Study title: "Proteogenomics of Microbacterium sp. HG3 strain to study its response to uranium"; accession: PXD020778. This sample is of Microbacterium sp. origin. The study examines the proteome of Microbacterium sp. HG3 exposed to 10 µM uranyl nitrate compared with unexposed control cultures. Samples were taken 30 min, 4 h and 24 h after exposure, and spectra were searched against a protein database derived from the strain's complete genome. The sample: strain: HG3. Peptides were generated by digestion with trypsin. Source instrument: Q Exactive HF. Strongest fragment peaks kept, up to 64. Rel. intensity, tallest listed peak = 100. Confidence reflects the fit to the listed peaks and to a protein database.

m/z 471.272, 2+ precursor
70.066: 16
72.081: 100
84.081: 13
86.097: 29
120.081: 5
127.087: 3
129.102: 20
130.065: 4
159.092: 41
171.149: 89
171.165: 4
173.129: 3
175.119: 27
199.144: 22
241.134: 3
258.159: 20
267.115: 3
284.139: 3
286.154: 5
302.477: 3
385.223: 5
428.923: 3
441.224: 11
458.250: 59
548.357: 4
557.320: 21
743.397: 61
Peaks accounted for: 175.119 is y1, 458.250 is y3, 557.320 is y4, 743.397 is y5, 199.144 is b2, 385.223 is b3, 441.224 is y3-NH3, 171.149 is a2, 258.159 is internal VW-CO, 284.139 is internal PW, 286.154 is internal VW, 70.066 is imm. P, 72.081 is imm. V, 159.092 is imm. W
Possible peptides:
- VVWVPWR: high
Chemical formula: C48H68N12O8 | Theoretical neutral mass: 940.5283 Da | Cleavages seen: 4 of 6 | Neutral mass: 940.529 Da | Residues whose order the peaks leave open: P5-W6